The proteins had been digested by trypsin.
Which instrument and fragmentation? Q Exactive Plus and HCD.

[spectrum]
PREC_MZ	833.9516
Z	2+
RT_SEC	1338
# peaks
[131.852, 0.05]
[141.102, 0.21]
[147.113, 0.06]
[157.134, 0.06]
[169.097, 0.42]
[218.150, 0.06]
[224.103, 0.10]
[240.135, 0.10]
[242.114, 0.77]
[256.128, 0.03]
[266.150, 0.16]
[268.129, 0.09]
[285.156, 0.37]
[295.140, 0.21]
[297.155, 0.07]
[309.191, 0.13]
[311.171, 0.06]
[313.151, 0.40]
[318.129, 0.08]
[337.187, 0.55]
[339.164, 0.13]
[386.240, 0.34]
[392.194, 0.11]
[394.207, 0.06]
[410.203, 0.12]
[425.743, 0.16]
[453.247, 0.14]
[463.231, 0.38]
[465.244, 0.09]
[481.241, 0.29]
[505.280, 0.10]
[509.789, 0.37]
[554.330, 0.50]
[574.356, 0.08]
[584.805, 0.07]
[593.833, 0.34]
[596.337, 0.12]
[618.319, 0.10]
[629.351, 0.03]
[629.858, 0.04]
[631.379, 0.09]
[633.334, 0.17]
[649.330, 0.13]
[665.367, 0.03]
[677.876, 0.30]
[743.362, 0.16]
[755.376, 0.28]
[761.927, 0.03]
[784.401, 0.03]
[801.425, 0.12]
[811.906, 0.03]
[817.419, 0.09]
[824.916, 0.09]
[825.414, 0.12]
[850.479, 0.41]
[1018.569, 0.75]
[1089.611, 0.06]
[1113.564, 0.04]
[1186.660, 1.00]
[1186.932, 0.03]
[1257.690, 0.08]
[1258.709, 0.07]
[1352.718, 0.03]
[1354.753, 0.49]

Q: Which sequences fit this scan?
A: SGPAPAPAPAPAQPAPAAK
Assignment confidence: 0.99
Other candidates: nothing close

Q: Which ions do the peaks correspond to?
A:
m/z 141.102: internal PA-CO
m/z 147.113: y1
m/z 169.097: internal PA
m/z 218.150: y2
m/z 224.103: b3-H2O
m/z 240.135: internal APA
m/z 242.114: b3
m/z 266.150: internal PAP
m/z 285.156: a4
m/z 295.140: b4-H2O
m/z 297.155: internal PAQ
m/z 311.171: internal APAA
m/z 313.151: b4
m/z 337.187: internal PAPA
m/z 386.240: y4
m/z 392.194: b5-H2O
m/z 394.207: internal PAQP
m/z 410.203: b5
m/z 425.743: y9²⁺
m/z 453.247: a6
m/z 463.231: b6-H2O
m/z 465.244: internal PAPAQ
m/z 481.241: b6
m/z 505.280: internal PAPAPA
m/z 509.789: y11²⁺
m/z 554.330: y6
m/z 593.833: y13²⁺
m/z 629.351: y14²⁺
m/z 629.858: y14²⁺ 13C
m/z 649.330: b8
m/z 665.367: y7-NH3
m/z 677.876: y15²⁺
m/z 761.927: y17²⁺
m/z 817.419: b10
m/z 850.479: y9
m/z 1018.569: y11
m/z 1089.611: y12
m/z 1113.564: b13
m/z 1186.660: y13
m/z 1257.690: y14
m/z 1354.753: y15